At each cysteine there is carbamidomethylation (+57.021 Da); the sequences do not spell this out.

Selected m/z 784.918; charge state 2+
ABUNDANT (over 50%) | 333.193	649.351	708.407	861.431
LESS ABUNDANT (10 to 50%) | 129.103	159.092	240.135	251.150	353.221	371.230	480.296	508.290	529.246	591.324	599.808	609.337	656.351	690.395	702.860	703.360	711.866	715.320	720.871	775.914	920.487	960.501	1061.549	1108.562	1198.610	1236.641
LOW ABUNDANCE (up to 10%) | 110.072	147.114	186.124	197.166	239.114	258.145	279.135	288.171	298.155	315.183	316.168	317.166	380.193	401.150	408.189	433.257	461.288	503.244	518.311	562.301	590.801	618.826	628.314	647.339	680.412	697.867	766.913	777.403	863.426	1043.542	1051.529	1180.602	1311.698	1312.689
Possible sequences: {"KEIHTVPDMGKWK": "99%"}
Modifications: none | Elemental formula: C71H113N19O19S | Source protein: Serine/threonine-protein phosphatase 2A activator (PTPA, Q15257) | Measured neutral mass: 1567.821 Da | Order not shown by the fragments: P7-D8
Annotation: y_1 147.11, y_2 333.19, y_3 461.29, y_4 518.31, y_5 649.35, y_7 861.43, y_8 960.50, y_9 1061.55, y_10 1198.61, y_10++ 599.81, y_11 1311.70, y_11++ 656.35, y_12++ 720.87, b_2 258.15, b_3 371.23, b_4 508.29, b_5 609.34, b_6 708.41, b_8 920.49, b_9 1051.53, b_11 1236.64, b_11++ 618.83, b_12++ 711.87, y_1-H2O 129.10, y_2-H2O 315.18, y_2-NH3 316.17, y_9-H2O 1043.54, y_10-H2O 1180.60, y_10-H2O++ 590.80, y_11-H2O++ 647.34, b_2-H2O 240.14, b_3-H2O 353.22, b_5-H2O 591.32, b_6-H2O 690.40, b_12-H2O++ 702.86, b_12-NH3++ 703.36, a_4 480.30, a_6 680.41, prec-H2O++ 775.91, int GK 186.12, int HT 239.11, int IH 251.15, int MGK 317.17, int EIH 380.19, int PDMG 401.15, int MGKW 503.24, int PDMGK 529.25, imm H 110.07, imm W 159.09

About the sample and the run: Organism of origin: Homo sapiens. The digesting enzyme was trypsin. Note that fragmentation was by HCD.